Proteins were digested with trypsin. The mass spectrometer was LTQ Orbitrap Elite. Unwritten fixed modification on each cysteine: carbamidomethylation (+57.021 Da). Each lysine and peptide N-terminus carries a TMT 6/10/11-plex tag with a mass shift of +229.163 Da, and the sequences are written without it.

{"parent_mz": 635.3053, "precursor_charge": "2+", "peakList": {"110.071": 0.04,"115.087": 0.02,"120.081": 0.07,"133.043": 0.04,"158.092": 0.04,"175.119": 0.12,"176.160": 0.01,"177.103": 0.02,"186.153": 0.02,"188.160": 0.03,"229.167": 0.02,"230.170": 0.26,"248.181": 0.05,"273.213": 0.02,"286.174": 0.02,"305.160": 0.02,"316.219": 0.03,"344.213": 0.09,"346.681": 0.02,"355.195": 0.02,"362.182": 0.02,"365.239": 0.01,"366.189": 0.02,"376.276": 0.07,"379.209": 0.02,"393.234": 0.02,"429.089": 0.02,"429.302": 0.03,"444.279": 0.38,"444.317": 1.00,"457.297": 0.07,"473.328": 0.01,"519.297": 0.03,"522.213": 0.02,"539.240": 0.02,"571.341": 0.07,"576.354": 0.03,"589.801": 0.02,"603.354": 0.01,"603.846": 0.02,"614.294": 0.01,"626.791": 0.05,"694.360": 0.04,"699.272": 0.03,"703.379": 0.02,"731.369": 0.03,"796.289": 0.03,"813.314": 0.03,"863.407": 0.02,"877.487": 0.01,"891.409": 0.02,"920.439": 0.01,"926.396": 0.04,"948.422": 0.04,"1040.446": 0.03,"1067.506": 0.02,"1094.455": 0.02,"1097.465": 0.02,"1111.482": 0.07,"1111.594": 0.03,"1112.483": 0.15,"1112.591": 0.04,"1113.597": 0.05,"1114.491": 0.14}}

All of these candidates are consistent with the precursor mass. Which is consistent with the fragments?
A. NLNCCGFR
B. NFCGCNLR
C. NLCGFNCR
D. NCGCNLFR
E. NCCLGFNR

A, peptide NLNCCGFR. Ion matches (b and y): 12 for A, 3 for B, 5 for C, 4 for D and 3 for E.

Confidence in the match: 0.99
Fragment annotation: immonium F = 120.081, immonium C(cam) = 133.043, y1-NH3 = 158.092, y1 = 175.119, tag ion = 230.170, y2-NH3 = 305.160, a1 = 316.219, b1 = 344.213, y3-NH3 = 362.182, y3 = 379.209, a2 = 429.302, b2 = 457.297, y4-NH3 = 522.213, y4 = 539.240, b3 = 571.341, precursor-NH3++ = 626.791, y5 = 699.272, a4 = 703.379, b4 = 731.369, y6-NH3 = 796.289, y6 = 813.314, a5 = 863.407, b5 = 891.409, y7 = 926.396, b6 = 948.422